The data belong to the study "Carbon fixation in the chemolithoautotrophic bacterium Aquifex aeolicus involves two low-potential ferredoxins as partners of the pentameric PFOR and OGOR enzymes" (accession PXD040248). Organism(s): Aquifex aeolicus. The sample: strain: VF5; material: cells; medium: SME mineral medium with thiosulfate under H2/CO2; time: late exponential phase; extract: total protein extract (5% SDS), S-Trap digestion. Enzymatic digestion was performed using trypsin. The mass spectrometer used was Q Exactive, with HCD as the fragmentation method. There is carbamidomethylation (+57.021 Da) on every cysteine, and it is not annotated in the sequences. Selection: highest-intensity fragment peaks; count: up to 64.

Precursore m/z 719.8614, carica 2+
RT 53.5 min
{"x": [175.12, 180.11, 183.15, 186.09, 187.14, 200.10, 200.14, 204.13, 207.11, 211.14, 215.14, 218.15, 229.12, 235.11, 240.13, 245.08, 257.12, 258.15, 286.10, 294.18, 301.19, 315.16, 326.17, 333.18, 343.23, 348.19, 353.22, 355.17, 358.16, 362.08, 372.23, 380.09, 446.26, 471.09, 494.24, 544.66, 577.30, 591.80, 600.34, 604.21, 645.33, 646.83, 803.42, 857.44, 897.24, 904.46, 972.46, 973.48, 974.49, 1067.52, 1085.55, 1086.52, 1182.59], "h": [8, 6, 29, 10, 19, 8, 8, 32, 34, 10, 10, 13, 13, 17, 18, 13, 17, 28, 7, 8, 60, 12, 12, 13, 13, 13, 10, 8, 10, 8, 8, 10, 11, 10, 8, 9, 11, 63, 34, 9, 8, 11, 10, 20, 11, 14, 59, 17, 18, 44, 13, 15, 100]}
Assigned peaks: 218.15 is y2 +AK | 446.26 is y4 +VE | 600.34 is y6 +GP | 857.44 is y8 +EQ | 972.46 is y9 +D | 1085.55 is y10 +I | 1182.59 is y11 +P | 591.80 is y11²⁺ | 257.12 is b3 +AGQ | 200.14 is y2-H2O | 1067.52 is y10-H2O | 646.83 is y12-H2O²⁺ | 326.17 is internal PID | 358.16 is internal IDE
Candidate: AGQPIDEQGPVEAK, confident, 99%
Formula: C61H99N17O23; Error: -1.2 ppm; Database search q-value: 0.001; Protein match: ATP synthase subunit beta (atpD, O67828); Residues: 105-118; Precursor neutral mass: 1437.708 Da; Order not fixed by the main ion series: A1-Q3, E7-Q8, G9-P10, V11-E12, A13-K14